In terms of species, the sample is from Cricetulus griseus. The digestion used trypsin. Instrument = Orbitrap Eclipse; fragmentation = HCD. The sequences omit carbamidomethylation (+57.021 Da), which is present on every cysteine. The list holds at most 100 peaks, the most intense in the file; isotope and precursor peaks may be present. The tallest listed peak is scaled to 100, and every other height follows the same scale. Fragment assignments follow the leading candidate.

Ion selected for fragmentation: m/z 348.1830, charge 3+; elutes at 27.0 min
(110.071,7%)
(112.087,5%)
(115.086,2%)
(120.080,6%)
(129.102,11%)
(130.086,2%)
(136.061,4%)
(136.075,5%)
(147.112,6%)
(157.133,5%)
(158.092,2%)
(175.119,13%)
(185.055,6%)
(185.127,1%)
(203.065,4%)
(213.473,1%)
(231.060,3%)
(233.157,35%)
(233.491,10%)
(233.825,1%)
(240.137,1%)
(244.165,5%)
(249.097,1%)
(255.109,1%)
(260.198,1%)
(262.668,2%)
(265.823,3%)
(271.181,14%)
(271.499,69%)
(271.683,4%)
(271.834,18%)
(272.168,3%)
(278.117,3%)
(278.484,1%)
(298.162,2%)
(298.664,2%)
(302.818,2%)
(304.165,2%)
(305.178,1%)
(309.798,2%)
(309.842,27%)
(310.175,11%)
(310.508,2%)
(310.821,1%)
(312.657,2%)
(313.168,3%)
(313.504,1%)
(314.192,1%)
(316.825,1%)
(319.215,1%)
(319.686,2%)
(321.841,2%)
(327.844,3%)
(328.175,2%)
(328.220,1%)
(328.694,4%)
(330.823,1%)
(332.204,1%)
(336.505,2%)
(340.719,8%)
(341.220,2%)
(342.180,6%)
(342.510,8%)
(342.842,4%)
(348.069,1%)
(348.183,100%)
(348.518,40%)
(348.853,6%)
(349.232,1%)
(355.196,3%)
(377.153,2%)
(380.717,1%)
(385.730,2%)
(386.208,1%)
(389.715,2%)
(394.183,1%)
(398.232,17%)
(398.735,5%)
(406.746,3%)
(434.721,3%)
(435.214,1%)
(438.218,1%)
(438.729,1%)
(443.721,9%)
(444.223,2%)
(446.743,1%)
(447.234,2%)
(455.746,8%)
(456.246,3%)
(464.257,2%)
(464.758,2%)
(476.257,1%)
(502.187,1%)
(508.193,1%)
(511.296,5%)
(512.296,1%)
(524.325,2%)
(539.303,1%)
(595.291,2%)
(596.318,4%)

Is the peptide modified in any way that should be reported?
Negative.

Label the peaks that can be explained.
ion	m/z
precursor³⁺	348.183
y6³⁺	271.499
precursor³⁺ isotope	348.518
y5³⁺	233.157
y7³⁺	309.842
y6³⁺ isotope	271.834
y6-NH3²⁺	398.232
y4²⁺	271.181
y1	175.119
y7³⁺ isotope	310.175
y5³⁺ isotope	233.491
precursor-NH3³⁺	342.510
y5-NH3²⁺	340.719
y7-NH3²⁺	455.746
precursor-H2O³⁺	342.180
precursor³⁺ 2nd isotope	348.853
y6-NH3²⁺ isotope	398.735
R-NH3 immonium	112.087
a2	203.065
precursor-NH3³⁺ isotope	342.842
y4²⁺ isotope	271.683
y6²⁺	406.746
y6³⁺ 2nd isotope	272.168
b2	231.060
y7-NH3²⁺ isotope	456.246
b7²⁺	434.721
y4-NH3²⁺	262.668
y7³⁺ 2nd isotope	310.508
y5-NH3²⁺ isotope	341.220
y4-NH3	524.325
y1-NH3	158.092
y7²⁺	464.257
y7²⁺ isotope	464.758
y2-NH3	314.192
b4	502.187
y5³⁺ 2nd isotope	233.825

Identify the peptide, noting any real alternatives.
DDDRIPRR, probability 0.90